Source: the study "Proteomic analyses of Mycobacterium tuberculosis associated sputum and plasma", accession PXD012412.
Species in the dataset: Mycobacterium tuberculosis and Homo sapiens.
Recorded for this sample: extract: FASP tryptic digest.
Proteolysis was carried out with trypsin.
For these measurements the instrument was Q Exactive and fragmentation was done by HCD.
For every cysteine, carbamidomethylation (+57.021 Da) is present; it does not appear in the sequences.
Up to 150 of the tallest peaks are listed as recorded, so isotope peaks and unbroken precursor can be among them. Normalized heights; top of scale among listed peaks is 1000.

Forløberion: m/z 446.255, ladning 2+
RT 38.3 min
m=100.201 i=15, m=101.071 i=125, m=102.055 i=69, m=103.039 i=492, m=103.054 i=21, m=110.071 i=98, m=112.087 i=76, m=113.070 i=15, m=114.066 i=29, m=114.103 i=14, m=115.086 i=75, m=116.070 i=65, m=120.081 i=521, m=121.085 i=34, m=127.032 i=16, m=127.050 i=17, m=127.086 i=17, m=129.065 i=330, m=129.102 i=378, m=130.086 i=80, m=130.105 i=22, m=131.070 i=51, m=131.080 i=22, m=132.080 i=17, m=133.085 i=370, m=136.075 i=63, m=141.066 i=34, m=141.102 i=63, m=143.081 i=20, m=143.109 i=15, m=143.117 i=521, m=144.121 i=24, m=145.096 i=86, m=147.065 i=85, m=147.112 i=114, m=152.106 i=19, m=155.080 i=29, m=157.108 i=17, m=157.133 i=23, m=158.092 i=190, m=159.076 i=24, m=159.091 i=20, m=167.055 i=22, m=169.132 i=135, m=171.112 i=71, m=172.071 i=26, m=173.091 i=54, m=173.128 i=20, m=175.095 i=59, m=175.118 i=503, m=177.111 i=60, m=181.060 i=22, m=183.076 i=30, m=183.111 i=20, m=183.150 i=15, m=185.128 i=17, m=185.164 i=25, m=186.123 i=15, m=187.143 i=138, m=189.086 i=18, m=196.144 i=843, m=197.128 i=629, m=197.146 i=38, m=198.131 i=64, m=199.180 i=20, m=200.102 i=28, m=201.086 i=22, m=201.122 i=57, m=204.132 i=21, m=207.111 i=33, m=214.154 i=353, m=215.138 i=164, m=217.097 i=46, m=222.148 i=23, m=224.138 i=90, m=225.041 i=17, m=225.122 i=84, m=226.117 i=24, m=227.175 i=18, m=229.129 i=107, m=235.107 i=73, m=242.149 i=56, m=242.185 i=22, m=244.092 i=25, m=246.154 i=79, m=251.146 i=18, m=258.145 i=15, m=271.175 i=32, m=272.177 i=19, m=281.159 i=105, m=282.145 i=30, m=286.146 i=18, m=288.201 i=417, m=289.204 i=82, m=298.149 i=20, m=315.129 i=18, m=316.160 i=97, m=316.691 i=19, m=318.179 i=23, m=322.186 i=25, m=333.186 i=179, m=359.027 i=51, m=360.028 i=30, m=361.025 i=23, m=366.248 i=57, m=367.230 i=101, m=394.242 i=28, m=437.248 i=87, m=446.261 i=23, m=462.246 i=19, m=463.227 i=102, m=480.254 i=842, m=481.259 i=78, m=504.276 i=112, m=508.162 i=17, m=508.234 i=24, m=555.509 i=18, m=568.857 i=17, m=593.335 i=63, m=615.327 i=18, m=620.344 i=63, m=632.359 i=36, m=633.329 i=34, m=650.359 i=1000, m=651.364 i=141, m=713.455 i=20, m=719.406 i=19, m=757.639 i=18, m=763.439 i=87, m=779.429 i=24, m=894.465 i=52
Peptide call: QIGIFSAR - high
Explained intensity: 47% | Observed mass: 890.495 Da | Order not fixed by the main ion series: none
Labelled peaks:
175.12: y1
246.15: y2
333.19: y3
480.25: y4
593.34: y5
650.36: y6
763.44: y7
242.15: b2
157.11: y1-H2O
158.09: y1-NH3
229.13: y2-NH3
316.16: y3-NH3
462.25: y4-H2O
463.23: y4-NH3
633.33: y6-NH3
224.14: b2-H2O
225.12: b2-NH3
281.16: b3-H2O
282.15: b3-NH3
394.24: b4-H2O
101.07: a1
214.15: a2
271.18: a3
437.25: precursor-H2O 2+
131.08: internal SA-CO
141.07: internal SA-H2O
143.12: internal IG-CO
159.08: internal SA
171.11: internal IG
207.11: internal FS-CO
217.10: internal FS-H2O
235.11: internal FS
318.18: internal GIF
112.09: imm R-NH3
120.08: imm F
121.09: imm F 13C
144.12: internal IG-CO 13C
481.26: y4 13C
651.36: y6 13C